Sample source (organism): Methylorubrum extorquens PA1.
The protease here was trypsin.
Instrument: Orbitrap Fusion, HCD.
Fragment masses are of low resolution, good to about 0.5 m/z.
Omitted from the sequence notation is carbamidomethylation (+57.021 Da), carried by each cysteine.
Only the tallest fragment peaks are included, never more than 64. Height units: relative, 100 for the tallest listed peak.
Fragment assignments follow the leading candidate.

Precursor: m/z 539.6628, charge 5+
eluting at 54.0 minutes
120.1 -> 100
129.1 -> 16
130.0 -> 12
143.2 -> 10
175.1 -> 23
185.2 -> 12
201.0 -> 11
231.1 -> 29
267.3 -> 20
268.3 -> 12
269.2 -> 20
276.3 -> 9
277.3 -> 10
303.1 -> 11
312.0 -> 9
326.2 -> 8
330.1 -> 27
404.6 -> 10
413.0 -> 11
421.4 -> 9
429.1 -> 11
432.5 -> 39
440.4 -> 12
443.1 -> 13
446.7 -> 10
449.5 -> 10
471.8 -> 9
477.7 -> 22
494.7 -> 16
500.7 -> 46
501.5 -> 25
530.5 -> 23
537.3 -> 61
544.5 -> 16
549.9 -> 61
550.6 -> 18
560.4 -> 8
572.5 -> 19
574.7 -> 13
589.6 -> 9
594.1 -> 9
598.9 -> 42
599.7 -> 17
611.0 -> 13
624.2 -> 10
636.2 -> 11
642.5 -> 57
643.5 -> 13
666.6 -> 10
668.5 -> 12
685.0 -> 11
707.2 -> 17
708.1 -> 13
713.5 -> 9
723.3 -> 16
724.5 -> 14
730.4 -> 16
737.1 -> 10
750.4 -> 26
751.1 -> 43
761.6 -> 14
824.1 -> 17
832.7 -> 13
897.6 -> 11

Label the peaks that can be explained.
y1 (175.1), y2 (303.1), y4 (537.3), y12++ (642.5), y14++ (750.4), y14+++ (500.7), y15++ (824.1), y16++ (897.6), y16+++ (598.9), b2 (231.1), b3 (330.1), b4 (443.1), y15+++ or y10++ (549.9), imm F (120.1)

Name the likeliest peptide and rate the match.
TEVLEAEEFFSEGQKGSSAMPHKR
Estimated probability: 99%

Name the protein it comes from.
Adenylosuccinate lyase (KEC54_04990, A0AAX3WLQ6), residues 249 to 272; it is shared, with other genes numbering 2.

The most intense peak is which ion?
Ion imm F is the peak at m/z 120.1: the immonium ion of phenylalanine.